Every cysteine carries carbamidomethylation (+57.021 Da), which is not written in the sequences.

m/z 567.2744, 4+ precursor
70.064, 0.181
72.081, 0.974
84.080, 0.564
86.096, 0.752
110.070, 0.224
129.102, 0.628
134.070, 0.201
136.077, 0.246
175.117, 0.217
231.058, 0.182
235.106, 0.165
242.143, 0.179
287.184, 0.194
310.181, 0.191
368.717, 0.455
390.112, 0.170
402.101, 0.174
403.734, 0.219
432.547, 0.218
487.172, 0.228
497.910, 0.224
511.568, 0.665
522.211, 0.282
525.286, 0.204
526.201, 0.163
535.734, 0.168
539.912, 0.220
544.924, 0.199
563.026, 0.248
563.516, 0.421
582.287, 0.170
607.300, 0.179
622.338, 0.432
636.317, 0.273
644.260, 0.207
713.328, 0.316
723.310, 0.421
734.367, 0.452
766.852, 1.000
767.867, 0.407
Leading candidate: unidentified
Neutral mass: 2265.068 Da

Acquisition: The sample is from Morus alba. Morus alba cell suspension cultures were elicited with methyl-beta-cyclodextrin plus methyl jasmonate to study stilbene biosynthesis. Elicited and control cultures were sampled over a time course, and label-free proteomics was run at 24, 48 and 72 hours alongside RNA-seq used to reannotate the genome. The sample: material: suspension culture cells; extract: total protein, phenol extraction, tryptic digest. Cleavage enzyme: trypsin. The mass spectrometer used was 6550 iFunnel Q-TOF LC/MS, with CID as the fragmentation method.